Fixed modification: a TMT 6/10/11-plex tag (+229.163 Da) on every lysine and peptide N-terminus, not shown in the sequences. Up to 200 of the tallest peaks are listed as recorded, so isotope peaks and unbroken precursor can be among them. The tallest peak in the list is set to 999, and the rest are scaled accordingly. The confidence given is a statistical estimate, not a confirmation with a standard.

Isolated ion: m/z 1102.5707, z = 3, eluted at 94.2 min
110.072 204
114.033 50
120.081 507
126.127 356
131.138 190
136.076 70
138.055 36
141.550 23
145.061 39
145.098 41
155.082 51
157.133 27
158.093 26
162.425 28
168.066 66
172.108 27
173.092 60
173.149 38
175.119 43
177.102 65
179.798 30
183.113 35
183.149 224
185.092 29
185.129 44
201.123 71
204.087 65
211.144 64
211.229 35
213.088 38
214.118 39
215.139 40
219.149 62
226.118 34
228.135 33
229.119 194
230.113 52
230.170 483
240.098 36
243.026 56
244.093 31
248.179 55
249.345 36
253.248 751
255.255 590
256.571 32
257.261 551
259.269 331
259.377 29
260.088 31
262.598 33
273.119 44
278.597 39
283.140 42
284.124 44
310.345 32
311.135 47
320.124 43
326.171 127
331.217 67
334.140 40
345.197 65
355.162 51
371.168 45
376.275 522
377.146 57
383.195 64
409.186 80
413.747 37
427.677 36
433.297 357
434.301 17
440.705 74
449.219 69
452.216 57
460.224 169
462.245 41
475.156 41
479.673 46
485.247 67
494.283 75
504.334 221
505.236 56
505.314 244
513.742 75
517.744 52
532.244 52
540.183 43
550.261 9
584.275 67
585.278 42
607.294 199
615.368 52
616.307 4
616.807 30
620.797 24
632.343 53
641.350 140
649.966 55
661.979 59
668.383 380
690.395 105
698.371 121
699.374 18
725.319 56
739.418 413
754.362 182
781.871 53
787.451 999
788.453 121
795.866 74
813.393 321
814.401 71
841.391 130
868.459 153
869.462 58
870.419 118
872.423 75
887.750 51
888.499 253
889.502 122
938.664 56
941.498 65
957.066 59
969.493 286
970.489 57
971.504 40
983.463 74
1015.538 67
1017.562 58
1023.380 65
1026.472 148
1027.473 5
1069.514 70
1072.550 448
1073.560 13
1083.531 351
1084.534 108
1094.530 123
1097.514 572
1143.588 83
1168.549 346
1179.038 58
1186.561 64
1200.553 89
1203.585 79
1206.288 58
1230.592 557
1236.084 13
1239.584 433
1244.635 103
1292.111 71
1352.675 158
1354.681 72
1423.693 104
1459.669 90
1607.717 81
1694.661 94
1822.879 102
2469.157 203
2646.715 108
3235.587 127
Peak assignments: 376.275 [y1+ +K] | 433.297 [y2+ +G] | 504.334 [y3+ +A] | 690.395 [y5+ +GE] | 787.451 [y6+ +P] | 888.499 [y7+ +T] | 331.217 [b1+ +T] | 494.283 [b2+ +Y] | 641.350 [b3+ +F] | 698.371 [b4+ +G] | 813.393 [b5+ +N(deam)] | 870.419 [b6+ +G] | 969.493 [b7+ +V] | 1083.531 [b8+ +N] | 1230.592 [b9+ +F] | 1459.669 [b12+ +GDG] | 615.368 [y4-H2O+] | 941.498 [a7+] | 284.124 [PGE internal] | 320.124 [FGN(deam) internal] | 355.162 [PGEA internal] | 377.146 [FGN(deam)G internal] | 120.081 [immonium F] | 136.076 [immonium Y] | 230.170 [whole tag] | 126.127 [reporter] | 131.138 [reporter] | 434.301 [y2+ iso1] | 699.374 [b4+ iso1] | 788.453 [y6+ iso1] | 814.401 [b5+ iso1] | 889.502 [y7+ iso1] | 970.489 [b7+ iso1] | 1084.534 [b8+ iso1]
Matches:
  TYFGN(deam)GVNFGDGFVEVLAATQTPGEAGK: 99%
Molecular formula: C144[13C]8H227N33[15N]2O47 | Intensity explained: 36% | Backbone bonds with an ion: 16 of 27 | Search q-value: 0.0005 | Neutral mass: 3304.690 Da | Residues whose order the peaks leave open: G10-G12, F13-Q21, G24-E25

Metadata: Origin (species): Lathyrus oleraceus subsp. oleraceus. Sample details: material: seed protein isolate. Protease: trypsin. Data acquired on Q Exactive.